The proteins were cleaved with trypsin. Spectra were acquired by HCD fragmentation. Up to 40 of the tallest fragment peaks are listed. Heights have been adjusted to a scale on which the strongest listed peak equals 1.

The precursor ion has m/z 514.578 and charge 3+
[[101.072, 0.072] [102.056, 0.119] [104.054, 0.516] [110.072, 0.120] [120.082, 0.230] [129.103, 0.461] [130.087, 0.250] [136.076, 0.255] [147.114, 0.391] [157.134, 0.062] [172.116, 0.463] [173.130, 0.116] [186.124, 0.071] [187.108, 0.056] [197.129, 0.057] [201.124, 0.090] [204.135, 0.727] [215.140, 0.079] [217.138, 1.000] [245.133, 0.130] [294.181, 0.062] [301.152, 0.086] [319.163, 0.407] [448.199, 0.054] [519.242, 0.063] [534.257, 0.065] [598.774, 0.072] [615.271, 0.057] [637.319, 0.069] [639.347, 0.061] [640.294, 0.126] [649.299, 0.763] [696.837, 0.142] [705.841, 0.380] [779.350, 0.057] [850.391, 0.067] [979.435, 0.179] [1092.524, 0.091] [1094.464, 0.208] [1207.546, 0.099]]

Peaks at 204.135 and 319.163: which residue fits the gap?
The step is 115.028; asparagine (N) with deamidation has residue mass 115.027 and matches it.

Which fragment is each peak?
147.114 -> y1 +K; 204.135 -> y2 +G; 319.163 -> y3 +N(+0.98); 519.242 -> y5 +AE; 534.257 -> y9²⁺; 598.774 -> y10²⁺ +E; 649.299 -> y11²⁺ +T; 705.841 -> y12²⁺ +L; 245.133 -> b2 +ML; 129.103 -> y1-H2O; 130.087 -> y1-NH3; 186.124 -> y2-H2O; 187.108 -> y2-NH3; 301.152 -> y3-H2O; 615.271 -> y6-H2O; 640.294 -> y11-H2O²⁺; 696.837 -> y12-H2O²⁺; 217.138 -> a2; 197.129 -> internal-LT-H2O; 215.140 -> internal-LT; 102.056 -> E immonium; 104.054 -> M immonium; 120.082 -> F immonium

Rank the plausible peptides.
MLTERMFNAEN(+0.98)GK
Certainty: high